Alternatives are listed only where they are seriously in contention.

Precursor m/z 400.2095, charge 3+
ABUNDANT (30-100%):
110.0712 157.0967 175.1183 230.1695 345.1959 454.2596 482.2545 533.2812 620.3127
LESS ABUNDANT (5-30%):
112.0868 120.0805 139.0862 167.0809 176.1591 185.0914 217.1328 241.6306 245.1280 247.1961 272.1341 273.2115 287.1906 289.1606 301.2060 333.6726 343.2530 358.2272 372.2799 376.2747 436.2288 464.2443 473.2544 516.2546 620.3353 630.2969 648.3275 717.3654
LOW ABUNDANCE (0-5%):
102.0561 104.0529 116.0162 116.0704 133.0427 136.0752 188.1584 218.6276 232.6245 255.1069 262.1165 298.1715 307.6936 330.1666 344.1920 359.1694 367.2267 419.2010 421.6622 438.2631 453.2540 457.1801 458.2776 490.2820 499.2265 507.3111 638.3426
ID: (+229.16)-DHPSPFNR
Probability correct: 0.99
Modifications: a TMT 6/10/11-plex tag on the N-terminus; Molecular formula: C50[13C]4H80N15[15N]O15; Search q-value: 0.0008; Precursor neutral mass: 1197.607 Da; Residues the ladder does not order: none
Labelled peaks: 533.2812: y4, 345.1959: b1, 454.2596: a2, 482.2545: b2, 110.0712: H immonium, 157.0967: internal-PS-CO, 230.1695: tag ion, 620.3127: y5, 175.1183: y1, 436.2288: y3, 185.0914: internal-PS, 516.2546: y4-NH3, 272.1341: y2-NH3, 217.1328: internal-PF-CO, 648.3275: b4-H2O, 241.6306: b2^2, 167.0809: internal-PS-H2O, 120.0805: F immonium, 464.2443: b2-H2O, 112.0868: R-NH3 immonium, 717.3654: y6, 245.1280: internal-PF, 333.6726: b4^2, 289.1606: y2, 359.1694: internal-PFN, 419.2010: y3-NH3, 232.6245: b2-H2O^2, 262.1165: internal-FN

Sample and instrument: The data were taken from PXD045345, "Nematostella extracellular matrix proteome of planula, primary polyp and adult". The origin of the sample is Nematostella vectensis. Sample conditions: material: decellularized mesoglea (extracellular matrix). Protein digestion was performed with trypsin. Mass spectrometer: Q Exactive.